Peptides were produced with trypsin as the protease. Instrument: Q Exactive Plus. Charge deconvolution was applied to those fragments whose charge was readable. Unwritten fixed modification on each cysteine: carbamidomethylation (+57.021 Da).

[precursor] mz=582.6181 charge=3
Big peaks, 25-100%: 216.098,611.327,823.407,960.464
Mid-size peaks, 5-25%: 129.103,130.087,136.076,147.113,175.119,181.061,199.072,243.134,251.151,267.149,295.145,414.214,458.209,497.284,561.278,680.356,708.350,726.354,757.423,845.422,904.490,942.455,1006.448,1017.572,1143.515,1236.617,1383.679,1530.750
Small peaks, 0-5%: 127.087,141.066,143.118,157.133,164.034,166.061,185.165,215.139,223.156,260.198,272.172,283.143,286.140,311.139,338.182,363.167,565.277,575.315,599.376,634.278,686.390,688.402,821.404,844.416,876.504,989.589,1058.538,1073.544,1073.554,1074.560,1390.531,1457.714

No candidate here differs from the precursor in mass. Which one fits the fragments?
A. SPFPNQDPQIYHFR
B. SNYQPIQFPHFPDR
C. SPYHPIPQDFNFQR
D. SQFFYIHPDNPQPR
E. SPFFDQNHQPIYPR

The answer is D. Matches (b and y ions) = 1 for A, 1 for B, 1 for C, 13 for D and 2 for E.

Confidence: 99%
Peak identities: 136.076 is imm. Y | 175.119 is y1 | 199.072 is b2-NH3 | 216.098 is b2 | 223.156 is IH-CO internal | 251.151 is IH internal | 267.149 is FF-CO internal | 272.172 is y2 | 283.143 is FY-CO internal | 295.145 is FF internal | 311.139 is FY internal | 363.167 is b3 | 414.214 is YIH internal | 458.209 is FFY internal | 497.284 is y4 | 611.327 is y5 | 708.350 is y6-H2O | 726.354 is y6 | 823.407 is y7 | 942.455 is y8-H2O | 960.464 is y8 | 1073.544 is y9 | 1236.617 is y10 | 1383.679 is y11 | 1530.750 is y12